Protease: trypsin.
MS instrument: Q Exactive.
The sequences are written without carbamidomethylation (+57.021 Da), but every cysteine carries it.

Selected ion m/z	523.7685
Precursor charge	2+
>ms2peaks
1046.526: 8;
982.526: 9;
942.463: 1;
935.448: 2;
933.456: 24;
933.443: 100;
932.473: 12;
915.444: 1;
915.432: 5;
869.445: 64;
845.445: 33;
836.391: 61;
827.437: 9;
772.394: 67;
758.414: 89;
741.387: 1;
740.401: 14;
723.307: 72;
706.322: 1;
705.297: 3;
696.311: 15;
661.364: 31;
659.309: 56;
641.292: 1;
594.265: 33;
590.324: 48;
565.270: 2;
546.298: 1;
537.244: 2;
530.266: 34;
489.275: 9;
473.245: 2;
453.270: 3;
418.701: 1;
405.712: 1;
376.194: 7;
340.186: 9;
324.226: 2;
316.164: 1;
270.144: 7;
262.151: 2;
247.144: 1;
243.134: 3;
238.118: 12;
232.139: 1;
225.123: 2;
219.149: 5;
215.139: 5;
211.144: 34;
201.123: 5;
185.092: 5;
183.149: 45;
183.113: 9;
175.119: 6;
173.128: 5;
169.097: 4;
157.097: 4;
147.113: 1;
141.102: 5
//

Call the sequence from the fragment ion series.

Precursor m/z = 523.7685, charge = 2+, neutral mass = 1045.522 Da.

Reading from the C-terminal end, the y series starts at water plus a proton (19.018):
y1 175.119: +156.101 = R
y(n) 537.244: +362.125 = an unassigned stretch
y(n) 594.265: +57.021 = G
y(n) 723.307: +129.042 = E
y(n) 836.391: +113.084 = L/I
y(n) 933.443: +97.052 = P
Intact peptide (MH+) less the final y ion: 113.09 = L/I

Series: b; read from: N-terminus; start: a proton (1.007):
b2 211.144: +210.137 = maybe L/I + P; order not shown
b3 324.226: +113.082 = L/I
b4 453.270: +129.044 = E

The steps fix LPLEG[362.125]R, where a mass stands for residues that they leave open. I and L are not distinguished.

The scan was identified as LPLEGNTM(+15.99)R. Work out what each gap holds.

- NTM(+15.99): calculated 362.126, observed 362.125
Whole peptide: calculated 1045.523 Da, measured 1045.522.

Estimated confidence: very high
Fragment assignments:
175.12,y_1
183.15,a_2
211.14,b_2
324.23,b_3
340.19,internal PLE
418.70,y_7^2+
453.27,b_4
473.25,y_4-CH4SO
530.27,y_5-CH4SO
537.24,y_4
594.27,y_5
659.31,y_6-CH4SO
705.30,y_6-H2O
723.31,y_6
772.39,y_7-CH4SO
836.39,y_7
869.45,y_8-CH4SO
915.43,y_8-H2O
933.44,y_8
1046.53,parent